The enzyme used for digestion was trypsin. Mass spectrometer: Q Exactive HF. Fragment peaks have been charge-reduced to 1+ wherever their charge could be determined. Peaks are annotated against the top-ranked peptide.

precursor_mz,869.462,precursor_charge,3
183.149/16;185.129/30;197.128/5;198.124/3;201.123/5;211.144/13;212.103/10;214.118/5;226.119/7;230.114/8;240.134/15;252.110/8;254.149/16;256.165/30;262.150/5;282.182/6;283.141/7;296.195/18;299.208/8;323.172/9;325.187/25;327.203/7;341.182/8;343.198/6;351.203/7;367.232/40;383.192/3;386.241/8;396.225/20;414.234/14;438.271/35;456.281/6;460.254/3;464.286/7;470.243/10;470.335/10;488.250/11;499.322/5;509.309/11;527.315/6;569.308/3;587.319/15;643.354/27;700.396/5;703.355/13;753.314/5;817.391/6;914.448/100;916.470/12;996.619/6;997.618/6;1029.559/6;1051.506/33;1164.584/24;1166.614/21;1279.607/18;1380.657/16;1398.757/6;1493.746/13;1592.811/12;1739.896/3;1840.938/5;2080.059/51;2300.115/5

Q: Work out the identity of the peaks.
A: [(183.149, "int(LP-CO)"), (185.129, "b2"), (201.123, "int(SL)"), (211.144, "int(LP)"), (212.103, "int(PN)"), (214.118, "int(AAA)"), (230.114, "int(AAS)"), (240.134, "int(PAA)"), (256.165, "b3"), (262.150, "y2"), (282.182, "int(LPA)"), (283.141, "int(NPA)"), (299.208, "a4"), (327.203, "b4"), (341.182, "int(PAAT)"), (343.198, "int(AASL)"), (386.241, "a5"), (396.225, "b5-H2O"), (414.234, "b5"), (488.250, "int(PAATF)"), (499.322, "a6"), (509.309, "b6-H2O"), (527.315, "b6"), (587.319, "int(PAATFV)"), (703.355, "y6"), (817.391, "y7"), (914.448, "y8"), (1051.506, "y9"), (1164.584, "y10"), (1279.607, "y11"), (1380.657, "y12"), (1493.746, "y13"), (1592.811, "y14"), (1739.896, "y15"), (1840.938, "y16"), (2080.059, "y19")]

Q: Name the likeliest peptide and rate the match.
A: LAAASLPAATFVLTDLHPNPASWSR (confidence 99%)

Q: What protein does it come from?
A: Methyltransferase domain-containing protein (VDGE_07447, A0A444RQD3), residues 91 to 115 (shared; other genes: 1).

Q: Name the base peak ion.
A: Ion y8 is the peak at m/z 914.448: the last 8 residues (PNPASWSR), charge 1+.

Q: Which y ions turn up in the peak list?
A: y2, y6, y7, y8, y9, y10, y11, y12, y13, y14, y15, y16 and y19.